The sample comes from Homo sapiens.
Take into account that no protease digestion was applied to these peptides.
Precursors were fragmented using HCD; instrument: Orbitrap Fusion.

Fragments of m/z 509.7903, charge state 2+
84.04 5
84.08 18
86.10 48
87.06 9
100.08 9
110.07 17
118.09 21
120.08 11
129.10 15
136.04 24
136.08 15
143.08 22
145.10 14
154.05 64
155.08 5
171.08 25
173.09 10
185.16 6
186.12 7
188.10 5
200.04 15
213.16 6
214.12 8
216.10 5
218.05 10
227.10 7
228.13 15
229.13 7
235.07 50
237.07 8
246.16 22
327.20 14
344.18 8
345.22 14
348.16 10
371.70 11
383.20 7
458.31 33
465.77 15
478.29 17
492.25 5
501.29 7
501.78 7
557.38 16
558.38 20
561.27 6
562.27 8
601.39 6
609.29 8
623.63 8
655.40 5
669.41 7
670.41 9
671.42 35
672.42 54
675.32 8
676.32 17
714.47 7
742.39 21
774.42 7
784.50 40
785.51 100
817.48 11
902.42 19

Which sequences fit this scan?
SM[+15.9949]LNVLVRA
Conf.: 99%

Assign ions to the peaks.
[(86.10, "L/I immonium"), (87.06, "N immonium"), (171.08, "b_2-CH4SO"), (229.13, "y_2-NH3"), (235.07, "b_2"), (246.16, "y_2"), (327.20, "int(LNV)"), (345.22, "y_3"), (348.16, "b_3"), (458.31, "y_4"), (557.38, "y_5"), (561.27, "b_5"), (671.42, "y_6"), (784.50, "y_7")]

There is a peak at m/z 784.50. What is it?
It is y_7 at m/z 784.50: the last 7 residues (LNVLVRA), charge 1+.

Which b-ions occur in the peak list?
b2, b3 and b5.

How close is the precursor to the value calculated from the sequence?
Theory gives m/z 509.7893; the error is then +1.9 ppm.